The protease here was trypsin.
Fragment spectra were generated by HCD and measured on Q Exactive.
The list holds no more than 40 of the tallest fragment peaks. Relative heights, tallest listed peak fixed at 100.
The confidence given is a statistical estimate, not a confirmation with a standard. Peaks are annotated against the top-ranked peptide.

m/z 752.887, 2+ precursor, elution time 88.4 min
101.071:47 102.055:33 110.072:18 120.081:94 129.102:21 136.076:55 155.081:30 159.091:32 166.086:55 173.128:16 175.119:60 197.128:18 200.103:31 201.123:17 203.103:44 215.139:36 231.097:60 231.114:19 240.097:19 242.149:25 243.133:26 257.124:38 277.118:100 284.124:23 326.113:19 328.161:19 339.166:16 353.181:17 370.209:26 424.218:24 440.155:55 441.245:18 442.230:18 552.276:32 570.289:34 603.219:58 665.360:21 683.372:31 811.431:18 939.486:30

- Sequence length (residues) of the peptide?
  13 residues.

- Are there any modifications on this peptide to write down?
  No modification to report.

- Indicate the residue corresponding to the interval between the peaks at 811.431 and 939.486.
  Taking the difference yields 128.055, in agreement with glutamine (Q), residue mass 128.059.

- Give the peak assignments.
  166.086: y1 +F; 243.133: b2 +EL; 442.230: b4 +AQ; 570.289: b5 +Q; 683.372: b6 +I; 811.431: b7 +Q; 939.486: b8 +Q; 277.118: y2-H2O; 424.218: b4-H2O; 552.276: b5-H2O; 665.360: b6-H2O; 102.055: a1; 215.139: a2; 200.103: AQ internal; 203.103: TE-CO internal; 231.097: TE internal; 242.149: QI internal; 257.124: QQ internal; 328.161: AQQ internal; 370.209: QQI internal; 441.245: LAQQ internal; 101.071: imm(Q); 120.081: imm(F)

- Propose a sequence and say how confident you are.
  ELAQQIQQVATEF
Match confidence: 0.99

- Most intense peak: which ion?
  Peak m/z 277.118 -> y2-H2O: the last 2 residues (EF), charge 1+ after loss of water.